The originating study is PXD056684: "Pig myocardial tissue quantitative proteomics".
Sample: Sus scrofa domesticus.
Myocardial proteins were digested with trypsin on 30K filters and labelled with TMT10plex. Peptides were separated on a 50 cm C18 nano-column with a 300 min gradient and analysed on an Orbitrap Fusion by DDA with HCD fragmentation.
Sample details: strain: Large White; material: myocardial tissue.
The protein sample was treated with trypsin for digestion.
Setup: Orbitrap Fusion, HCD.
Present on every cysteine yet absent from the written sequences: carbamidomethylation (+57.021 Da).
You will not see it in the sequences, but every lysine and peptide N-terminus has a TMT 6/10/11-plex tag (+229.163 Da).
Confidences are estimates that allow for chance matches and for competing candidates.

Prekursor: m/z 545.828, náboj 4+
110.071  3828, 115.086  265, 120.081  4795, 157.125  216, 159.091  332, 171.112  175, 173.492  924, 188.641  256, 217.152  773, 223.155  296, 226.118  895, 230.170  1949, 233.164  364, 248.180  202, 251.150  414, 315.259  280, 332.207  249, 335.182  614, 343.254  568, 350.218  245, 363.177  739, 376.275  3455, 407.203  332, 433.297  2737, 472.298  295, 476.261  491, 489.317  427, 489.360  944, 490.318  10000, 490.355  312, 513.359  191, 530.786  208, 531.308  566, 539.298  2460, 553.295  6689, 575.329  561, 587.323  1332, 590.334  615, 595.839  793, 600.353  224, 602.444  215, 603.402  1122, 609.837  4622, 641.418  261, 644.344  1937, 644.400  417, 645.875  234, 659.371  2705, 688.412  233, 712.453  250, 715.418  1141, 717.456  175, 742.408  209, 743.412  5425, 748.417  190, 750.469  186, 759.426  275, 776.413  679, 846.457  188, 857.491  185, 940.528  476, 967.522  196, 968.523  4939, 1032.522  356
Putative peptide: IEDGVPQHLVLFLGGK, firm, 99%
Modified residues: only the fixed ones | Elemental formula: C96[13C]8H168N22[15N]2O26 | Explained intensity: 82% | Bond coverage: 14 of 15 | Residues whose order the peaks leave open: P6-Q7
Annotated peaks:
110.071,imm. H
120.081,imm. F
171.112,internal LG
188.641,y1 2+
217.152,y2 2+
223.155,internal HL-CO
226.118,internal PQ
230.170,intact tag
251.150,internal HL
315.259,a1
343.254,b1
350.218,internal HLV
363.177,internal PQH
376.275,y1
433.297,y2
472.298,b2
476.261,internal PQHL
490.318,y3
553.295,b8 2+
575.329,internal PQHLV
587.323,b3
603.402,y4
609.837,b9 2+
644.344,b4
659.371,b10 2+
688.412,internal PQHLVL
715.418,a5
743.412,b5
750.469,y5
940.528,a7
968.523,b7